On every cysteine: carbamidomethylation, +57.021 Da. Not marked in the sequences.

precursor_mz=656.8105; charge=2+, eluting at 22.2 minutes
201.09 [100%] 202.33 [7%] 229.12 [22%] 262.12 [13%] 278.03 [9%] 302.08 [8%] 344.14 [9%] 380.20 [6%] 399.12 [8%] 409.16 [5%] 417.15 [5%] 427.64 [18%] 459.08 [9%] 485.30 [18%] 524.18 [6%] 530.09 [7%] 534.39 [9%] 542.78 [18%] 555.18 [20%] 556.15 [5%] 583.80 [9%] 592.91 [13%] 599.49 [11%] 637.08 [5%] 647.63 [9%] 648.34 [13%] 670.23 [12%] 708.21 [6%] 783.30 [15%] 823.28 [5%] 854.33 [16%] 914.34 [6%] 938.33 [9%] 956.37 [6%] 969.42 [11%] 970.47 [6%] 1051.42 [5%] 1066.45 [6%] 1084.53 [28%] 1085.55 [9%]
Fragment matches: 262.12 = y2 +DK, 399.12 = y3 +H, 555.18 = y4 +R, 670.23 = y5 +D, 783.30 = y6 +L, 854.33 = y7 +A, 427.64 = y7²⁺, 969.42 = y8 +D, 485.30 = y8²⁺, 1084.53 = y9 +D, 542.78 = y9²⁺, 599.49 = y10²⁺ +I, 229.12 = b2 +DI, 344.14 = b3 +D, 459.08 = b4 +D, 530.09 = b5 +A, 914.34 = b8 +LDR, 1051.42 = b9 +H, 583.80 = b10²⁺ +D, 1066.45 = y9-H2O, 201.09 = a2, 647.63 = precursor-H2O²⁺, 556.15 = y4 iso1, 970.47 = y8 iso1, 1085.55 = y9 iso1
Proposed peptide: DIDDALDRHDK
ID confidence: 0.99
Taxon: Bacillus subtilis | Neutral mass: 1311.606 Da | Residues whose order the peaks leave open: none

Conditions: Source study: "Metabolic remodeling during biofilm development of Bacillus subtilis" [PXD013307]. The sample was obtained from Bacillus subtilis subsp. subtilis NCIB 3610 = ATCC 6051 = DSM 10. Sample conditions: strain: NCIB 3610; material: pellicle biofilm cells; time: 28 h. Protease used: trypsin. Fragmentation was done with HCD. Fragment tolerance: 0.5 m/z.